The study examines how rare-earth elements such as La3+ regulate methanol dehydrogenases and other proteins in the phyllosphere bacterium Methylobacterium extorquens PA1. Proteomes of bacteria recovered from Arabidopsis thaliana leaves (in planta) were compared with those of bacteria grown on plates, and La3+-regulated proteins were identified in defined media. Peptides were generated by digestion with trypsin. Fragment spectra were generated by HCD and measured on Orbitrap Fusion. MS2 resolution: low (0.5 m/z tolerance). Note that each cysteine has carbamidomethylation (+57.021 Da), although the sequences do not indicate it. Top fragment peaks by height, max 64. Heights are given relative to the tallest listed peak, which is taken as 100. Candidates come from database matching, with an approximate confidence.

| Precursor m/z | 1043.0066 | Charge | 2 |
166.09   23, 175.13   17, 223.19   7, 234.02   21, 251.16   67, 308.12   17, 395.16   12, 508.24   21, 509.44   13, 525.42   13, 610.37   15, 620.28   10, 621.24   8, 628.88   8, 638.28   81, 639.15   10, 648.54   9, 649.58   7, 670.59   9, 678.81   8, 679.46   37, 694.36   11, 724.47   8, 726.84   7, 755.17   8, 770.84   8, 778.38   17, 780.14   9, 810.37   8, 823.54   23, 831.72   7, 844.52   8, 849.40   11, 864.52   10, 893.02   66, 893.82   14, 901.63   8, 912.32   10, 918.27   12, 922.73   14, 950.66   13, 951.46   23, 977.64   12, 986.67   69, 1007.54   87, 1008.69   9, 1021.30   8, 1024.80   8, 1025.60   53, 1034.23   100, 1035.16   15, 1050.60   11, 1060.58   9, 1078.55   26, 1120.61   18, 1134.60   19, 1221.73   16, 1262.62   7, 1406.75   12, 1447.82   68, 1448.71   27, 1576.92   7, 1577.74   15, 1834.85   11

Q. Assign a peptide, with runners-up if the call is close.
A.
1. IHGSNEPETIGTAVSSGCIR, 0.99

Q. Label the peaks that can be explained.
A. 175.13 is y1; 679.46 is y6; 778.38 is y7; 849.40 is y8; 950.66 is y9; 1007.54 is y10; 1120.61 is y11; 1221.73 is y12; 1447.82 is y14; 724.47 is y14(2+); 1576.92 is y15; 1834.85 is y18; 918.27 is y18(2+); 986.67 is y19(2+); 251.16 is b2; 308.12 is b3; 395.16 is b4; 638.28 is b6; 864.52 is b8; 1078.55 is b10; 1406.75 is b14; 780.14 is y15-H2O(2+); 977.64 is y19-H2O(2+); 620.28 is b6-H2O; 1060.58 is b10-H2O; 810.37 is b17-H2O(2+); 223.19 is a2; 610.37 is a6; 1050.60 is a10; 1034.23 is precursor-H2O(2+); 639.15 is b6 13C; 1008.69 is y10 13C; 1448.71 is y14 13C

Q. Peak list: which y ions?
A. y1, y6, y7, y8, y9, y10, y11, y12, y14, y15, y18 and y19.

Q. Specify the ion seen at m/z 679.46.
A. The peak at m/z 679.46 comes from y6, that is, the last 6 residues (SSGCIR), charge 1+.

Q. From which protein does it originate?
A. L,D-transpeptidase (KEC54_14920, A0A2N9AQX6), residues 180 to 199.